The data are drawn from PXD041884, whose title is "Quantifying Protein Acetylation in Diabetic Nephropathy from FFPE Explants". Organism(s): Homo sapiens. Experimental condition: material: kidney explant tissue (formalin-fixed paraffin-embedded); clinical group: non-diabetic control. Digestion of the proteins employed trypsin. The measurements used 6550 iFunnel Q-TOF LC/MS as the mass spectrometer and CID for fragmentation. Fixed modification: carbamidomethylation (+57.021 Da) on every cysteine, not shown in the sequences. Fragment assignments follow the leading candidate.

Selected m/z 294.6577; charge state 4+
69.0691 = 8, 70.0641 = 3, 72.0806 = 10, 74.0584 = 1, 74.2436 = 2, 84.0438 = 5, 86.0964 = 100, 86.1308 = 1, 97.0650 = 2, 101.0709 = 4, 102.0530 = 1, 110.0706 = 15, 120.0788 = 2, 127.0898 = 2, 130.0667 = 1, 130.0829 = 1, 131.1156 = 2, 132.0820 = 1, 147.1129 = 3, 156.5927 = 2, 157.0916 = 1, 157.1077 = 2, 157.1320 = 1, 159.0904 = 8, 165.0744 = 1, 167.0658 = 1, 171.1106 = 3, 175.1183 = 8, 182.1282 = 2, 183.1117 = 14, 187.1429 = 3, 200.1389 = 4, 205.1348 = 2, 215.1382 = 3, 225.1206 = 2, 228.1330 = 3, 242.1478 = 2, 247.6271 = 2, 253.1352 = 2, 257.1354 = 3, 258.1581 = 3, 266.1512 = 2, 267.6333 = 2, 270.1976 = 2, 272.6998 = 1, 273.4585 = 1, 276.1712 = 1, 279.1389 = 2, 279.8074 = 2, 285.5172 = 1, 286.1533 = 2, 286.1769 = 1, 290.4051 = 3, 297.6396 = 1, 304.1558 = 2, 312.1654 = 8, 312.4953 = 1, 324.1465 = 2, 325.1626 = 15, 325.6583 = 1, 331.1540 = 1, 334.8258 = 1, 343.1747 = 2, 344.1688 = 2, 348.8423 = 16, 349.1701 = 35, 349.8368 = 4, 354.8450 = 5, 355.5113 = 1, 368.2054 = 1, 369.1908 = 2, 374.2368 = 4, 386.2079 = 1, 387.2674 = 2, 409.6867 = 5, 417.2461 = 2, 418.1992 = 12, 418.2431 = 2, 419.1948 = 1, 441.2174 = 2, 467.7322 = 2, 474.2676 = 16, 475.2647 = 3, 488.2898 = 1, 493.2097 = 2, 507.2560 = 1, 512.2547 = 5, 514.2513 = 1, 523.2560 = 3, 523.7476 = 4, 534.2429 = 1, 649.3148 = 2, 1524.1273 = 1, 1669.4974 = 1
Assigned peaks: 175.1183 is y1+ +R, 156.5927 is y2++ +H, 441.2174 is y3+ +E, 512.2547 is y4+ +A, 649.3148 is y5+ +H, 325.1626 is y5++, 418.1992 is y6++ +W, 279.1389 is y6+++, 467.7322 is y7++ +V, 312.1654 is y7+++, 354.8450 is y8+++ +Q, 242.1478 is b2+ +IQ, 368.2054 is b6++, 157.1077 is y1-H2O+, 247.6271 is y4-H2O++, 409.6867 is y6-NH3++, 523.2560 is y8-NH3++, 225.1206 is b2-NH3+, 290.4051 is prec-NH3++++, 200.1389 is int(QV-CO), 228.1330 is int(QV), 258.1581 is int(VW-CO), 286.1533 is int(VW), 324.1465 is int(WH), 72.0806 is Imm-V, 84.0438 is Imm-E-H2O, 86.0964 is Imm-L/I, 101.0709 is Imm-Q, 110.0706 is Imm-H, 159.0904 is Imm-W
Best candidate: IQVWHAEHR
Assignment confidence: confident, 99%
Formula: C53H78N18O13; Calculated monoisotopic mass: 1174.5996 Da; Precursor error: +1.8 ppm; Intensity explained: 55%; Bond coverage: 8 of 8; Measured neutral mass: 1174.602 Da; Residues whose order the peaks leave open: none